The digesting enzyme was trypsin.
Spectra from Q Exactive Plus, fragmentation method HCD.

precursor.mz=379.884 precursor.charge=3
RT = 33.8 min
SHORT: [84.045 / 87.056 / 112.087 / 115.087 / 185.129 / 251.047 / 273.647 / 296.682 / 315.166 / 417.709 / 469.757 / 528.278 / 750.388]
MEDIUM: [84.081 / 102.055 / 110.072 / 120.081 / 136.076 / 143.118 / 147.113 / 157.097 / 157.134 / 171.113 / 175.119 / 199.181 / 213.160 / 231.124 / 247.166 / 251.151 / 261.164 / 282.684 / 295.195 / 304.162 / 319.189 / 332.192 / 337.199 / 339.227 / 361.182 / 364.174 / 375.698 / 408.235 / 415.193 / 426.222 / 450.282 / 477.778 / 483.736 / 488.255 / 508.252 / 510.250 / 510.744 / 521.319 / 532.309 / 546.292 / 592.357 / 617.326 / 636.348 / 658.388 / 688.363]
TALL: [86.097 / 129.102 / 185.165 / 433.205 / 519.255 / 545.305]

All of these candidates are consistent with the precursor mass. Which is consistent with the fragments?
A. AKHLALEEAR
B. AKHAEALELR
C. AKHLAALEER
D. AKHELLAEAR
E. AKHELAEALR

C, which is AKHLAALEER.

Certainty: secure
Peak assignments: 175.12: y1, 304.16: y2, 433.21: y3, 546.29: y4, 273.65: y4++, 617.33: y5, 688.36: y6, 469.76: y8++, 337.20: b3, 450.28: b4, 521.32: b5, 261.16: b5++, 592.36: b6, 296.68: b6++, 415.19: y3-H2O, 528.28: y4-H2O, 319.19: b3-H2O, 84.05: Imm-E-H2O, 84.08: Imm-K-NH3, 86.10: Imm-L/I, 102.06: Imm-E, 110.07: Imm-H, 112.09: Imm-R-NH3